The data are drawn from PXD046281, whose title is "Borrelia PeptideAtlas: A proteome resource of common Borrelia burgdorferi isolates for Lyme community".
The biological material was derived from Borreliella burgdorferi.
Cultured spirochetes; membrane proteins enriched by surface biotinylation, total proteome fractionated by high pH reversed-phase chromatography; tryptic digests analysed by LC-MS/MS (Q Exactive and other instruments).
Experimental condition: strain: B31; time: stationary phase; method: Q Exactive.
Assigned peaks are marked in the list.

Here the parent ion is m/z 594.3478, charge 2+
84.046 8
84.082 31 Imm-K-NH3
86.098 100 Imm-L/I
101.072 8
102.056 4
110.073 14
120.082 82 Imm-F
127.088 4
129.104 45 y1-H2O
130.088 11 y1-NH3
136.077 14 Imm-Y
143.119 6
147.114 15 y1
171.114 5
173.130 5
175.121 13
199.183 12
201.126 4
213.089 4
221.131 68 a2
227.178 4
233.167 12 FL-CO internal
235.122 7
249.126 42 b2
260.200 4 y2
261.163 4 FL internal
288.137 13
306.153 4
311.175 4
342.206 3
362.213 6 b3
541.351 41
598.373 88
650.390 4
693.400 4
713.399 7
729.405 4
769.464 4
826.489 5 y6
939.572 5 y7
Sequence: TFLYKM(ox)KIK (confidence 99%)
Mods: oxidation on M6
Formula: C57H94N12O13S
Theoretical neutral mass: 1186.6784 Da
Precursor mass error: +2.2 ppm
Share of listed intensity explained: 62%
Cleavages seen: 4 of 8